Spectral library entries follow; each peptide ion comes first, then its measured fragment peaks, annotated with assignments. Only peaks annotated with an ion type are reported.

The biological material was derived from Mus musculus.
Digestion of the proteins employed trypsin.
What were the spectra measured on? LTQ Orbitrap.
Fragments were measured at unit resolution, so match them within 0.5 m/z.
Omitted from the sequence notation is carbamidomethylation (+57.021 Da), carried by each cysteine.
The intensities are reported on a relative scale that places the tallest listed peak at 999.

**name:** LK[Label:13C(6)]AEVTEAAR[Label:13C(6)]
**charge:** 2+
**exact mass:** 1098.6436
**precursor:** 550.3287
#m/z	相対強度	帰属
248.26	91	b2
319.20	37	b3
323.35	64	y3
430.30	16	b4-H2O
434.35	21	y4-H2O
448.35	27	b4
452.16	47	y4
460.30	83	b9 2+
493.93	170	y9 2+
541.19	132	parent-H2O 2+
648.45	17	b6
652.40	123	y6
653.43	25	y6 iso1
777.39	26	b7
781.40	219	y7
782.49	47	y7 iso1
852.35	999	y8
853.43	169	y8 iso1
//
Chance of being right: 99%